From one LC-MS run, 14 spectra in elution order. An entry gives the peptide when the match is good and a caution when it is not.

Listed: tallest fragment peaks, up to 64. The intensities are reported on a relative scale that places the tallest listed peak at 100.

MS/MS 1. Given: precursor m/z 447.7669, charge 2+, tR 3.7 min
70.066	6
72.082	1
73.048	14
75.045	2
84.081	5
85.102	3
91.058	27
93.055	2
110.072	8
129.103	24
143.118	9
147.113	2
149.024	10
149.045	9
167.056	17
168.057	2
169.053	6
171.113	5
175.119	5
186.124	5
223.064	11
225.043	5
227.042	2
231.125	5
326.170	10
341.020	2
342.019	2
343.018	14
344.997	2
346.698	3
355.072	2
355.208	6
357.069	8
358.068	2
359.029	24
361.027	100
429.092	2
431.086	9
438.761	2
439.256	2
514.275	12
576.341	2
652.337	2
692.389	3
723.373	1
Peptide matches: no confident match

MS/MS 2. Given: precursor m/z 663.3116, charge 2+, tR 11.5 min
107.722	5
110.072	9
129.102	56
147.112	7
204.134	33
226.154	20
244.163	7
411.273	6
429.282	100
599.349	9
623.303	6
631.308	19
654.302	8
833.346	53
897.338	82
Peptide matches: {"TM[+15.9949]DRFDDPKGK": "high"}
PTMs: oxidation on M2
Interpreted peaks:
107.722	5	?
110.072	9	?
129.102	56	y1-H2O
147.112	7	y1
204.134	33	y2
226.154	20	PK internal
244.163	7	?
411.273	6	y4-H2O
429.282	100	y4
599.349	9	?
623.303	6	?
631.308	19	precursor-CH4SO^2+
654.302	8	precursor-H2O^2+
833.346	53	b7-CH4SO
897.338	82	b7

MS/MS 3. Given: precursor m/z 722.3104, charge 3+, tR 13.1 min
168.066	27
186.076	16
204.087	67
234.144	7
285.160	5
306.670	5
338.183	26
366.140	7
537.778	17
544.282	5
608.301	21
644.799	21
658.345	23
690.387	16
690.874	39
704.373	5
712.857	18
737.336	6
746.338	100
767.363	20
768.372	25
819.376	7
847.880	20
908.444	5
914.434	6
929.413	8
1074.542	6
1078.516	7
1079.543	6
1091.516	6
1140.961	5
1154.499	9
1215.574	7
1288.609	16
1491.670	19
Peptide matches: no reliable match

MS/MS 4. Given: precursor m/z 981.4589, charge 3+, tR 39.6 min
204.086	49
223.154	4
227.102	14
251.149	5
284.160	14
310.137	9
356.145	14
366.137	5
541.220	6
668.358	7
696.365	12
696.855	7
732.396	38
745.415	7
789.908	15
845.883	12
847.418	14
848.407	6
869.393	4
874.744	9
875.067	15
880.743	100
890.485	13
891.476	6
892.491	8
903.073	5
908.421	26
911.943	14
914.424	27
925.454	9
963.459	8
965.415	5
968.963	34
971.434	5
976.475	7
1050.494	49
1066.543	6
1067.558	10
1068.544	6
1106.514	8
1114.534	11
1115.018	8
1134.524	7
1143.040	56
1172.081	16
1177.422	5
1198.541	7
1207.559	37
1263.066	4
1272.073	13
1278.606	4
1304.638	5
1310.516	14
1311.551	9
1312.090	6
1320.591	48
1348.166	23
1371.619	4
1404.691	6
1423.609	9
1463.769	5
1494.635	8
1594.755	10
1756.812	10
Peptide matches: no confident match

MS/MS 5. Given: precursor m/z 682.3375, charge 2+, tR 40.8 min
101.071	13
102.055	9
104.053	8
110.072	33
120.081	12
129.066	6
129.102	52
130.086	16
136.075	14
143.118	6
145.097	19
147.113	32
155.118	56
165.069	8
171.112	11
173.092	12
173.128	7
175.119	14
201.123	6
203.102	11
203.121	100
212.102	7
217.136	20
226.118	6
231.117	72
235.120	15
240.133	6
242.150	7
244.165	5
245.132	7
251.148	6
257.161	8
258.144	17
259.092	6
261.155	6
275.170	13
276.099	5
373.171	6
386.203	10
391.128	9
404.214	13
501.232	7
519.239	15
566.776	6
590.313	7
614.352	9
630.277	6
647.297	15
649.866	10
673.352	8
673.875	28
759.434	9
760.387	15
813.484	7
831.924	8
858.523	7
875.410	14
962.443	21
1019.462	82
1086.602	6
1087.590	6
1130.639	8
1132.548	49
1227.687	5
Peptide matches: none found

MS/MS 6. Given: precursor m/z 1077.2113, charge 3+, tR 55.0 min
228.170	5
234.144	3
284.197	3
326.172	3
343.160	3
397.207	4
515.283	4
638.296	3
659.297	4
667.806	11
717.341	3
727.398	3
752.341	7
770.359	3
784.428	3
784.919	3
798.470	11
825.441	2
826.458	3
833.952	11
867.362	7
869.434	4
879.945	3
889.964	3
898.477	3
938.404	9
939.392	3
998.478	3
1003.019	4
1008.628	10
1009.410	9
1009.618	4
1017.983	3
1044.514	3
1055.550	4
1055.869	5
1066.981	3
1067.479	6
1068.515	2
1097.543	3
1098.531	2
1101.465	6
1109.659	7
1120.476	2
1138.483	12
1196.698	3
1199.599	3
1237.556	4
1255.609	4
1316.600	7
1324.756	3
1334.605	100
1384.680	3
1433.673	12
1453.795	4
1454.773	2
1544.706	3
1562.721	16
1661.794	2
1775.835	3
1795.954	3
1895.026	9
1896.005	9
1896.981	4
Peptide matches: unidentified
Some peaks fit a peptide that may have been co-isolated: AIVKPTSTPITSQENVEVPVEAADNSTTDSK (3+, m/z 1076.88): y2 at 234.14; b3 at 284.20; y6 at 638.30; y7 at 752.34; b8 at 798.47; y9 at 938.40; b11 at 1109.66; y11 at 1138.48; y12 at 1237.56; b13 at 1324.76; y13 at 1334.61; y14 at 1433.67; b14 at 1453.80; y15 at 1562.72; y16 at 1661.79; y17 at 1775.84; b17 at 1795.95

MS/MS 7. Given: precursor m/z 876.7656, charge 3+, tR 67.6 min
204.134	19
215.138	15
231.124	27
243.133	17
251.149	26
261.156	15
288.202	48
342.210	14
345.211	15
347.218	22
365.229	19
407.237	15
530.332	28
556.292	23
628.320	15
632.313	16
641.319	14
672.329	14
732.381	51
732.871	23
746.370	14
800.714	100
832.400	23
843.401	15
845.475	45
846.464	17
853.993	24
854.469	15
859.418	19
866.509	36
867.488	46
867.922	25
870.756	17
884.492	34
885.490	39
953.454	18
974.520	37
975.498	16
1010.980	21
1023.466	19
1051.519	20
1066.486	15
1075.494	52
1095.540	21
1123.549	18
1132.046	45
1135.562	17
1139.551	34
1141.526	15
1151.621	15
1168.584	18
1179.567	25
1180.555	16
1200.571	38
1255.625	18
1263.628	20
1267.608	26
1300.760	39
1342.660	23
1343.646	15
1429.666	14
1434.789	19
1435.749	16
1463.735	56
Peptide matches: not identified

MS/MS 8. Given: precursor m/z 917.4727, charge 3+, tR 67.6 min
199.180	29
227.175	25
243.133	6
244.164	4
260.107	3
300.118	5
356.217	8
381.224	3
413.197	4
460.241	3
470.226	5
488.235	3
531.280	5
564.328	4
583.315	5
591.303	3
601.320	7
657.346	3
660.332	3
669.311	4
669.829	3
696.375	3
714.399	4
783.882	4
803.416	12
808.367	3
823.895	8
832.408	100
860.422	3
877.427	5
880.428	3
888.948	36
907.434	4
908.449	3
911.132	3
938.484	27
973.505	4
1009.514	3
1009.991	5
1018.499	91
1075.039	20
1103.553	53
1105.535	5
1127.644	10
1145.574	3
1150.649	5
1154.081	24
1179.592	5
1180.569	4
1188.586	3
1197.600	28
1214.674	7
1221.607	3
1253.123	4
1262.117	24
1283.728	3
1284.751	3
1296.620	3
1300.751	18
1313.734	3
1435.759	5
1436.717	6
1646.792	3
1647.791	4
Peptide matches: not identified
Some peaks fit a peptide that may have been co-isolated: LLESTGIC[+57.0215]VIPGSGFGQRPGTYHFR (3+, m/z 917.13): b2 at 227.18; b3 at 356.22; b6 at 601.32; b7 at 714.40; y7 at 877.43; b9 at 973.51

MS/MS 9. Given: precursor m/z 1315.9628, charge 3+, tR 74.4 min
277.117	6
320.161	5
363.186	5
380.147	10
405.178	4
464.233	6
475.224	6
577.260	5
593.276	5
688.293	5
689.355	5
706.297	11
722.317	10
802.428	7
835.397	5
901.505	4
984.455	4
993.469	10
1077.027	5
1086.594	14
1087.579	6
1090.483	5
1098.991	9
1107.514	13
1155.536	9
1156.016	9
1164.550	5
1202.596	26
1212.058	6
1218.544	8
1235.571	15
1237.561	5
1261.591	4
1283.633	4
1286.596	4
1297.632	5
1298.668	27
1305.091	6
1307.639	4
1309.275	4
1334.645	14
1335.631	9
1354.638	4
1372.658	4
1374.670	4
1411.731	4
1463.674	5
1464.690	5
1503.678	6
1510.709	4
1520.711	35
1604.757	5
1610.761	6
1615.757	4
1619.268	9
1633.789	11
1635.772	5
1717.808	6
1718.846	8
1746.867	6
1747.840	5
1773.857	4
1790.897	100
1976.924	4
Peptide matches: unknown

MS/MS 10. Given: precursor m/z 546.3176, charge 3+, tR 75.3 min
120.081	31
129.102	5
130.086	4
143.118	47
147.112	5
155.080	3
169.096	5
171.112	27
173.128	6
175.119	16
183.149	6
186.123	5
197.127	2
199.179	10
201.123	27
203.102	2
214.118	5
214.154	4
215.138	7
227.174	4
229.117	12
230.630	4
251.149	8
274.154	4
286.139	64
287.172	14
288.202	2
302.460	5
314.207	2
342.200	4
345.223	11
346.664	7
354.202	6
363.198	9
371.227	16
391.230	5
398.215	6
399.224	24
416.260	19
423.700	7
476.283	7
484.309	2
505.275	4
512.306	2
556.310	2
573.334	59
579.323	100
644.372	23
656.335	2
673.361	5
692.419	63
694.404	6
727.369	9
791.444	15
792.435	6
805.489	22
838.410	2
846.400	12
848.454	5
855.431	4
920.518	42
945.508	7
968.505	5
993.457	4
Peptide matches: {"ELLISIIQGGESIHK": "very low"}
Interpreted peaks:
120.081	31	?
129.102	5	y1-H2O
130.086	4	y1-NH3
143.118	47	?
147.112	5	y1
155.080	3	?
169.096	5	?
171.112	27	?
173.128	6	?
175.119	16	?
183.149	6	?
186.123	5	?
197.127	2	?
199.179	10	?
201.123	27	?
203.102	2	?
214.118	5	?
214.154	4	?
215.138	7	a2
227.174	4	?
229.117	12	?
230.630	4	?
251.149	8	?
274.154	4	?
286.139	64	?
287.172	14	?
288.202	2	?
302.460	5	?
314.207	2	?
342.200	4	?
345.223	11	?
346.664	7	?
354.202	6	?
363.198	9	?
371.227	16	?
391.230	5	?
398.215	6	?
399.224	24	?
416.260	19	?
423.700	7	?
476.283	7	?
484.309	2	?
505.275	4	?
512.306	2	?
556.310	2	?
573.334	59	?
579.323	100	?
644.372	23	?
656.335	2	?
673.361	5	?
692.419	63	?
694.404	6	?
727.369	9	y7
791.444	15	?
792.435	6	?
805.489	22	?
838.410	2	y8-NH3
846.400	12	?
848.454	5	?
855.431	4	y8
920.518	42	?
945.508	7	?
968.505	5	y9
993.457	4	?
Another precursor seems to contribute: GLDLIYAGIR (2+, m/z 545.82): b2 at 171.11; y1 at 175.12; b3 at 286.14; y2 at 288.20; y3 at 345.22; b4 at 399.22; y4 at 416.26; b5 at 512.31; y5 at 579.32; y7 at 805.49; y8 at 920.52

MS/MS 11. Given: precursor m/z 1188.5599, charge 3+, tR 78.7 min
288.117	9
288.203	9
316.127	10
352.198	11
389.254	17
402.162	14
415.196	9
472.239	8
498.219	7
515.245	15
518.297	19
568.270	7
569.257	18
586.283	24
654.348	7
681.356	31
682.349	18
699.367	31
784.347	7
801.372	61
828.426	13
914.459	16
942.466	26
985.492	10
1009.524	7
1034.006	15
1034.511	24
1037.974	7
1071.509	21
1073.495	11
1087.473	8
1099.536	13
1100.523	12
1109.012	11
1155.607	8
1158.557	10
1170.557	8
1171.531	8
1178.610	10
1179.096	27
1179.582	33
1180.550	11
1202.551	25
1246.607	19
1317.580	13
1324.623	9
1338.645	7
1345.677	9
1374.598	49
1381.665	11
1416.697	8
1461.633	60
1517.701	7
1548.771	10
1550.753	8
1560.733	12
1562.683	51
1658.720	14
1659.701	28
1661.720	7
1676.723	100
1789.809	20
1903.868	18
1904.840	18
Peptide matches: unidentified
Some peaks fit a peptide that may have been co-isolated: AITGENINTSGDMENFYETLR (2+, m/z 1188.04): y2 at 288.20; y3 at 389.25; b5 at 472.24; y4 at 518.30; b6 at 586.28; y5 at 681.36; b7 at 699.37; y6 at 828.43; b9 at 914.46; y7 at 942.47; y8 at 1071.51; y9 at 1202.55; y10 at 1317.58; y11 at 1374.60; y12 at 1461.63; y13 at 1562.68; y14 at 1676.72; y15 at 1789.81

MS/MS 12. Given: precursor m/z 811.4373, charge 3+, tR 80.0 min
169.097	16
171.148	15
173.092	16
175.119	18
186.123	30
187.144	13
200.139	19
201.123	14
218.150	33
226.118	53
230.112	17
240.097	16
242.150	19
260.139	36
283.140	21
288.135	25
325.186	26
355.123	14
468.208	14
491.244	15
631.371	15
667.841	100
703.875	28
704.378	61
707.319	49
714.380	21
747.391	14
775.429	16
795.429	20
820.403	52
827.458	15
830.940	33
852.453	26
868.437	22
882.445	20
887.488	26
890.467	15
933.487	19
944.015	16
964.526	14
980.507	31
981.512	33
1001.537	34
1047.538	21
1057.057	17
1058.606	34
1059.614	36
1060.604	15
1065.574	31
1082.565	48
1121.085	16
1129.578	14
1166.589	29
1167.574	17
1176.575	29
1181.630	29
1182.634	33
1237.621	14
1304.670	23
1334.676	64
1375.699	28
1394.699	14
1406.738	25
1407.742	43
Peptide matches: no confident match
Some peaks fit a peptide that may have been co-isolated: ATQQDLLATIAKENIISEASDAK (3+, m/z 810.76): b2 at 173.09; y2 at 218.15; y5 at 491.24; y7 at 707.32; y8 at 820.40; y9 at 933.49; y10 at 1047.54; y11 at 1176.58; y12 at 1304.67; y13 at 1375.70

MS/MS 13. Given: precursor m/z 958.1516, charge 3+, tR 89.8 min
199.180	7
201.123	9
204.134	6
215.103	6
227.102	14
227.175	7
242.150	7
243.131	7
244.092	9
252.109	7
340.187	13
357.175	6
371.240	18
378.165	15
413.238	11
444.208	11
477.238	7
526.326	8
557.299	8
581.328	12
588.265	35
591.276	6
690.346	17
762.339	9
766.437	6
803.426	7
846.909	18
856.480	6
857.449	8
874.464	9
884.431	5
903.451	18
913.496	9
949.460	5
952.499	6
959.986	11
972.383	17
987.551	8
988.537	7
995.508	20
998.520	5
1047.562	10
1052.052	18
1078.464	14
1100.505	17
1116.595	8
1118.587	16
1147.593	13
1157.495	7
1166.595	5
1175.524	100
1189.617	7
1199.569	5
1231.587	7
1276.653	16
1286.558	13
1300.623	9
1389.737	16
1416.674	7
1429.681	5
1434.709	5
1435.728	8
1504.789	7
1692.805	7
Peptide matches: unknown
Some peaks fit a peptide that may have been co-isolated: GLIEIISAAAEYEAIPVR (2+, m/z 958.03): y3 at 371.24; b4 at 413.24; b5 at 526.33; y10 at 1118.59; y11 at 1189.62; y12 at 1276.65; y13 at 1389.74

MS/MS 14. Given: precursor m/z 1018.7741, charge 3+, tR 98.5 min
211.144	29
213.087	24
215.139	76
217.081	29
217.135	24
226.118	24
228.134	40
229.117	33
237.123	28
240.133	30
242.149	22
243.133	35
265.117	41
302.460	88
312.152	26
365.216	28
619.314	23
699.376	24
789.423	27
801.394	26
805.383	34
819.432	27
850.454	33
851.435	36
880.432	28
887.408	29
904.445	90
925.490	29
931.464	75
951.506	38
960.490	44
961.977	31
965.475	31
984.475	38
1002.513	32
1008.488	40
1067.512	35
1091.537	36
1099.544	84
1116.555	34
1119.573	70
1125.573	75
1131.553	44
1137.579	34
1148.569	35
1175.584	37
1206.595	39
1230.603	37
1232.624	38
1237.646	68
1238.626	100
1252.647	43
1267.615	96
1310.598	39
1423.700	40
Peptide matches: no reliable match

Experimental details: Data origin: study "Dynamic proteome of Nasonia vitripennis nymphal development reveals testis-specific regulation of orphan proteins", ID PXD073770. Taxon: Nasonia vitripennis. Proteolysis was carried out with trypsin. Data acquired on Q Exactive HF.